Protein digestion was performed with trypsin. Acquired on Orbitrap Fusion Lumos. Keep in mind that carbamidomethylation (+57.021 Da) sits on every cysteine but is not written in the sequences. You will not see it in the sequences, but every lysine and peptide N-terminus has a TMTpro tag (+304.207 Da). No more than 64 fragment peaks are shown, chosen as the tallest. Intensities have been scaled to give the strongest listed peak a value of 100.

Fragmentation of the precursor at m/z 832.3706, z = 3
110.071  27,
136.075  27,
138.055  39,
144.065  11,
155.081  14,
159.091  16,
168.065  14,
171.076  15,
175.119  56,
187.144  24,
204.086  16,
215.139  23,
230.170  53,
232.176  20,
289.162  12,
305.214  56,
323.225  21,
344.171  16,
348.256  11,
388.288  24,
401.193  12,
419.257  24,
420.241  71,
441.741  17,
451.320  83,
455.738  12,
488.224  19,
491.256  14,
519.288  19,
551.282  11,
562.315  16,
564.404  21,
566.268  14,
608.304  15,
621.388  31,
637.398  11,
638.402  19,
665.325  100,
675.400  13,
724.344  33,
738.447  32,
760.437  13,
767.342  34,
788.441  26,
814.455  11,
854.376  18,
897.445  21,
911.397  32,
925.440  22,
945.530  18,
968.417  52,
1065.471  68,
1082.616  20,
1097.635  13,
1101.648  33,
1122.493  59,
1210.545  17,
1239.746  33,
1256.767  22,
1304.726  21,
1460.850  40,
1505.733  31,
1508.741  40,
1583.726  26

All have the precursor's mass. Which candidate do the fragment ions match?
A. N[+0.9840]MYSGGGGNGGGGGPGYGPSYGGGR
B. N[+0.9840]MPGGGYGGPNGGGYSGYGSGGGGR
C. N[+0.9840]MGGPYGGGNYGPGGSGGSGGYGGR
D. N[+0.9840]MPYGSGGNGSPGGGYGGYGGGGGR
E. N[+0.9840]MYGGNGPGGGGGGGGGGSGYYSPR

Option C. For the b and y ions, the match counts are 4 for A, 6 for B, 15 for C, 4 for D and 4 for E.

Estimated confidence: 0.98
Peak annotations:
136.075,imm. Y
175.119,y1
289.162,y3
305.214,intact tag
420.241,b1
551.282,b2
566.268,y6
608.304,b3
665.325,b4
767.342,y9
854.376,y10
897.445,a6
911.397,y11
925.440,b6
968.417,y12
1065.471,y13
1122.493,y14
1210.545,b10